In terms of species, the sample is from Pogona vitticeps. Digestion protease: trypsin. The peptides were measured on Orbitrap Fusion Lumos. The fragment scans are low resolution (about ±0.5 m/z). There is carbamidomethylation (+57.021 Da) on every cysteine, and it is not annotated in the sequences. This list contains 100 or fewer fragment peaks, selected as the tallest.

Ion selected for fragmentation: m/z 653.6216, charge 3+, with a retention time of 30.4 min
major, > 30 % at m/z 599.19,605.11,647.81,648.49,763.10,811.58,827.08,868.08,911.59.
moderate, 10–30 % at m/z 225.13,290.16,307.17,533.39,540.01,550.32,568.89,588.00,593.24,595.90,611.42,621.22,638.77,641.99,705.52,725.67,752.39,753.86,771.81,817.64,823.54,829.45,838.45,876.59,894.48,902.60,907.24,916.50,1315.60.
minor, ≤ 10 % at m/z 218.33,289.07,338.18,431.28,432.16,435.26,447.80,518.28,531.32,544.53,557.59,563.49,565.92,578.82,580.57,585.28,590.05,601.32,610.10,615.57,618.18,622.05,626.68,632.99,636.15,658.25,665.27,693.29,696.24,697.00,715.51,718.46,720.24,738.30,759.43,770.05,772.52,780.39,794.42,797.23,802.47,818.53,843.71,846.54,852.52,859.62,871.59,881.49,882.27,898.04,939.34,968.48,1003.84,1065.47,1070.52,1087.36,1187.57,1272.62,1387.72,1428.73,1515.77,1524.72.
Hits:
* HSIPRESSPSESDDKCQ | 99%
Molecular formula: C77H123N25O33S | Theoretical neutral mass: 1957.8436 Da | Explained intensity: 38% | Backbone bonds with an ion: 12 of 16 | Source protein: Chloride channel protein 2 (CLCN2, A0ABM5G3Z1) | Location: 881-897 | Taxon: Pogona vitticeps | Neutral mass: 1957.843 Da
Identified fragments: y2 at 307.17; y4 at 550.32; y5 at 665.27; y6 at 752.39; y7 at 881.49; y8 at 968.48; y9 at 1065.47; y9(2+) at 533.39; y14(2+) at 811.58; y15(2+) at 868.08; y16(2+) at 911.59; b2 at 225.13; b3 at 338.18; b6 at 720.24; b8 at 894.48; b8(2+) at 447.80; b10(2+) at 540.01; b13(2+) at 705.52; b15(2+) at 827.08; b16(2+) at 907.24; y2-18 at 289.07; y2-17 at 290.16; y11-18(2+) at 611.42; y16-18(2+) at 902.60; b16-18(2+) at 898.04; b14-18(2+) or y13-18(2+) at 753.86; y13(2+) or b14(2+) at 763.10; b14 or y13 at 1524.72